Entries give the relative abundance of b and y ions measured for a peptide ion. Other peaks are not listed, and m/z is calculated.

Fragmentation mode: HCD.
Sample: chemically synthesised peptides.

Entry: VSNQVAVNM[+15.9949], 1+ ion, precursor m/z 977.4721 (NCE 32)
166.053, 19% y1
187.108, 7% b2
280.096, 83% y2
301.151, 9% b3
379.165, 21% y3
429.209, 100% b4
450.202, 21% y4
528.278, 47% b5
599.315, 58% b6
698.383, 16% b7

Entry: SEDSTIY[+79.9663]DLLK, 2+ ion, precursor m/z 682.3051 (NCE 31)
147.113, 24% y1
217.082, 100% b2
260.197, 14% y2
332.109, 54% b3
373.281, 15% y3
419.141, 8% b4
422.714, 3% y6²⁺
473.238, 4% y7²⁺
488.308, 15% y4
520.189, 2% b5
633.273, 2% b6
731.338, 77% y5
844.422, 79% y6
945.469, 57% y7
1032.501, 52% y8
1147.528, 89% y9

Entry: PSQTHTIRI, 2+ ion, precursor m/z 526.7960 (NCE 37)
185.092, 33% b2
288.203, 21% y2
320.200, 13% y5²⁺
401.287, 15% y3
461.249, 14% b8²⁺
478.270, 41% y8²⁺
502.335, 67% y4
639.394, 77% y5
740.441, 100% y6
868.500, 51% y7
955.532, 100% y8

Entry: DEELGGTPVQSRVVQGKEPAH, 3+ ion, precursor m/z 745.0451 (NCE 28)
156.077, 11% y1
227.114, 1% y2
245.077, 39% b2
324.167, 22% y3
374.119, 50% b3
453.209, 4% y4
487.203, 5% b4
544.225, 2% b5
604.331, 3% y11²⁺
638.326, 3% y6
668.360, 4% y12²⁺
702.294, 2% b7
717.894, 1% y13²⁺
766.421, 48% y14²⁺
816.944, 8% y15²⁺
845.455, 25% y16²⁺
865.453, 11% y8
873.966, 100% y17²⁺
930.508, 30% y18²⁺
995.029, 9% y19²⁺

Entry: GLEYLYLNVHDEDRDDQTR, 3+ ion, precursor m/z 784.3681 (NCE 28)
171.113, 20% b2
300.155, 16% b3
404.225, 8% y3
453.207, 2% y7²⁺
463.219, 9% b4
517.729, 4% y8²⁺
519.252, 3% y4
575.242, 3% y9²⁺
576.303, 4% b5
643.771, 9% y10²⁺
693.306, 7% y11²⁺
739.366, 3% b6
750.327, 25% y12²⁺
790.380, 3% y6
806.869, 45% y13²⁺
888.401, 100% y14²⁺
944.943, 52% y15²⁺
1026.474, 50% y16²⁺
1034.450, 2% y8
1090.996, 25% y17²⁺

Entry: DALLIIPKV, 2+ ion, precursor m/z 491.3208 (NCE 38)
187.071, 35% b2
246.181, 20% y2
300.155, 32% b3
343.234, 100% y3
413.239, 7% b4
456.318, 14% y4
569.402, 5% y5
682.486, 4% y6

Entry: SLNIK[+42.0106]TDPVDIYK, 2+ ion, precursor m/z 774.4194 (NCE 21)
147.113, 14% y1
201.123, 9% b2
310.176, 34% y2
315.166, 41% b3
428.250, 33% b4
538.287, 8% y4
598.356, 36% b5
617.340, 9% y10²⁺
674.361, 53% y11²⁺
699.404, 8% b6
734.408, 34% y6
814.430, 8% b7
849.435, 36% y7
950.483, 90% y8
1120.589, 100% y9
1233.672, 23% y10
1238.663, 16% b11
1347.715, 5% y11

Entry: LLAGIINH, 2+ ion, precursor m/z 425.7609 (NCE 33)
156.077, 74% y1
227.175, 62% b2
270.120, 100% y2
298.213, 2% b3
355.234, 13% b4
383.204, 41% y3
496.288, 7% y4
553.309, 34% y5
624.346, 80% y6
737.430, 10% y7